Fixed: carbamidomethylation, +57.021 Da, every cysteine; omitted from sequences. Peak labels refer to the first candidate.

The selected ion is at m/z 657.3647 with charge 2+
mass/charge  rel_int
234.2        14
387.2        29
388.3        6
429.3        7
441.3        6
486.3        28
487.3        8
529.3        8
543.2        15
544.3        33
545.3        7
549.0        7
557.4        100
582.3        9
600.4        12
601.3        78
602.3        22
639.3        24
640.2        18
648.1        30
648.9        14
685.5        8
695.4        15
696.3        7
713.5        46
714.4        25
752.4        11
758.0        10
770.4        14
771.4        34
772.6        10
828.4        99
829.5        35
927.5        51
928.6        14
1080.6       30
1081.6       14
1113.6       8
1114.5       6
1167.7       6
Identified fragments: 234.2 [y2] | 544.3 [y5] | 601.3 [y6] | 714.4 [y7] | 771.4 [y8] | 828.4 [y9] | 927.5 [y10] | 1113.6 [y11] | 557.4 [y11++] | 387.2 [b3] | 486.3 [b4] | 543.2 [b5] | 600.4 [b6] | 713.5 [b7] | 770.4 [b8] | 1080.6 [b11] | 1167.7 [b12] | 429.3 [y4-H2O] | 582.3 [b6-H2O] | 695.4 [b7-H2O] | 752.4 [b8-H2O] | 685.5 [a7] | 388.3 [b3 M+1] | 487.3 [b4 M+1] | 545.3 [y5 M+1] | 602.3 [y6 M+1] | 696.3 [b7-H2O M+1] | 772.6 [y8 M+1] | 829.5 [y9 M+1] | 928.6 [y10 M+1] | 1081.6 [b11 M+1] | 1114.5 [y11 M+1]
Best hit: SLWVGGIGPNVSK
Assignment confidence: secure
Alternatives: -
Mods: none | Molecular formula: C60H96N16O17 | Monoisotopic mass: 1312.7139 Da | Precursor error: +0.7 ppm | Explained intensity: 87% | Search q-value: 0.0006 | Neutral mass: 1312.715 Da | Order not shown by the fragments: S1-L2, P9-V11

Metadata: Taxon: Arabidopsis thaliana. The digest was prepared with trypsin. MS instrument: LTQ Orbitrap Velos. The fragment scans are low resolution (about ±0.5 m/z).